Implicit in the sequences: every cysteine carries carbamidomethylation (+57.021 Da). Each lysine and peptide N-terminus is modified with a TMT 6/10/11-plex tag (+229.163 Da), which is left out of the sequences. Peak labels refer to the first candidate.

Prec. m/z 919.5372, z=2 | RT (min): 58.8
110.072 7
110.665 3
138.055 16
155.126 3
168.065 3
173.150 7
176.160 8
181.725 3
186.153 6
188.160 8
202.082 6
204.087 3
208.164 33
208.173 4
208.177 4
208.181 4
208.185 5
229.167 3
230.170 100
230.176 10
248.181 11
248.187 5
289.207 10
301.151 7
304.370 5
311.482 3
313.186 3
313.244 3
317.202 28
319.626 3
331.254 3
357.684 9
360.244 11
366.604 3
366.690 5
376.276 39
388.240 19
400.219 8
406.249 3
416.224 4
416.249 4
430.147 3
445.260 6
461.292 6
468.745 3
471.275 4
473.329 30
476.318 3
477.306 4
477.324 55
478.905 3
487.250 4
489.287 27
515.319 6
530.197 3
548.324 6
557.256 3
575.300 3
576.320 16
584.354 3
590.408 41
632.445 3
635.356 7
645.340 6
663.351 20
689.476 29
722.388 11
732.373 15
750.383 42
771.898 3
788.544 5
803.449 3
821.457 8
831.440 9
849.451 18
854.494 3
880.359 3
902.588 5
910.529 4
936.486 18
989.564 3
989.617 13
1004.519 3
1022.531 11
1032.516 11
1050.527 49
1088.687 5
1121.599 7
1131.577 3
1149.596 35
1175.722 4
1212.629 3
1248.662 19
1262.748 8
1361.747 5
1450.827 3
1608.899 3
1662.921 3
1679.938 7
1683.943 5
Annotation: {"y1 +K": 376.28, "y2 +T": 477.32, "y3 +I": 590.41, "y4 +V": 689.48, "y5 +V": 788.54, "y6 +N": 902.59, "y7 +S": 989.62, "y8 +V": 1088.69, "y9 +S": 1175.72, "y10 +S": 1262.75, "y12 +TS": 1450.83, "b1 +S": 317.20, "b2 +A": 388.24, "b3 +T": 489.29, "b4 +S": 576.32, "b5 +S": 663.35, "b6 +S": 750.38, "b7 +V": 849.45, "b8 +S": 936.49, "b9 +N": 1050.53, "b10 +V": 1149.60, "b11 +V": 1248.66, "b12 +I": 1361.75, "b3-H2O": 471.28, "b5-H2O": 645.34, "b6-H2O": 732.37, "b7-H2O": 831.44, "b9-H2O": 1032.52, "b10-H2O": 1131.58, "a1": 289.21, "a2": 360.24, "a3": 461.29, "a4": 548.32, "a5": 635.36, "a6": 722.39, "a7": 821.46, "a9": 1022.53, "a10": 1121.60, "precursor-H2O++": 910.53, "int(SN)": 202.08, "int(VSN)": 301.15, "int(NVV)": 313.19, "int(VSNV)": 400.22, "cleaved tag": 230.17}
Peptide call: SATSSSVSNVVITK
Probability correct: 99%
Modified residues: only the fixed ones; Molecular formula: C73[13C]8H142N18[15N]2O27; Precursor mass error: +2.0 ppm; Explained intensity: 71%; Cleavages seen: 13 of 13; Protein: Epidermal growth factor receptor substrate 15 (EPS15, P42566); Taxon: Homo sapiens; Precursor neutral mass: 1837.060 Da; Residues the ladder does not order: none

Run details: Sampled organism(s): Homo sapiens. Conditions of this sample: run type: fraction series; material: cells; fraction: 6. Protease for the digest: trypsin. Peptides were fragmented with HCD and the spectra were recorded on Q Exactive HF.